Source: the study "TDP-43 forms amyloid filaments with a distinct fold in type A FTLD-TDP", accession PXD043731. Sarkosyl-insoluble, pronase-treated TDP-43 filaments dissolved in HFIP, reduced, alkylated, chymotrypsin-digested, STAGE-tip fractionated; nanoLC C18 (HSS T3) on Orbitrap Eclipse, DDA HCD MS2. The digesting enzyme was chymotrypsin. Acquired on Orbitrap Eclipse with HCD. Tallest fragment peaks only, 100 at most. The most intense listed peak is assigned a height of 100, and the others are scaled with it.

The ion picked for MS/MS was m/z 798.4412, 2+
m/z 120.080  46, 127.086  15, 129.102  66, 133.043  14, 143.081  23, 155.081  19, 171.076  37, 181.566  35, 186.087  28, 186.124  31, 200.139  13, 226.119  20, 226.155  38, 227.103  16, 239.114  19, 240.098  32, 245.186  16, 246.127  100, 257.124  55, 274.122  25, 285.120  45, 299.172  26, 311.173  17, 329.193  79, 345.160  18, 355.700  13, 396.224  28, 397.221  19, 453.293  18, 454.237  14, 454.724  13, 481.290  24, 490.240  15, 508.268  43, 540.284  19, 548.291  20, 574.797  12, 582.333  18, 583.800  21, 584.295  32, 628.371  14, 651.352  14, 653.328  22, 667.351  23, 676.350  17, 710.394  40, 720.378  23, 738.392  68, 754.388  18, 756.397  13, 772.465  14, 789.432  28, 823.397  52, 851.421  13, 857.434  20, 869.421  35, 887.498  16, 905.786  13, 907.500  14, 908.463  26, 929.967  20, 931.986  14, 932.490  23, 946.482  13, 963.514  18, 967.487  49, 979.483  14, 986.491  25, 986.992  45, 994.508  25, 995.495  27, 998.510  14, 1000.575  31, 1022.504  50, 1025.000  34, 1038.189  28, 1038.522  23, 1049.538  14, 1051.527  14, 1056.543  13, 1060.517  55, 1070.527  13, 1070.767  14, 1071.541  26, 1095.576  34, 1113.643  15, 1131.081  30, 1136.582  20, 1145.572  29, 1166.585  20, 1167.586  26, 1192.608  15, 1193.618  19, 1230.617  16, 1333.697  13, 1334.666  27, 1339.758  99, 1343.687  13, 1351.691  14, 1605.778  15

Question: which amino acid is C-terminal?
Leucine or isoleucine, i.e. L/I.

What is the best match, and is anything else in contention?
QGAPEILDRQTAALL
Estimated confidence: very high, 99%

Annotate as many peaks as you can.
186.087 = b2, 239.114 = b3-18, 240.098 = b3-17, 245.186 = y2, 257.124 = b3, 667.351 = b13-18^2+, 676.350 = b13^2+, 772.465 = y7, 789.432 = precursor-18^2+, 887.498 = y8, 1000.575 = y9, 1333.697 = b13-18, 1334.666 = b13-17, 1339.758 = y12, 1351.691 = b13

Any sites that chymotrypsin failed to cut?
Yes, 2; the enzyme did not cut after L7 and L14.

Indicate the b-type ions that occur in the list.
b2, b3 and b13.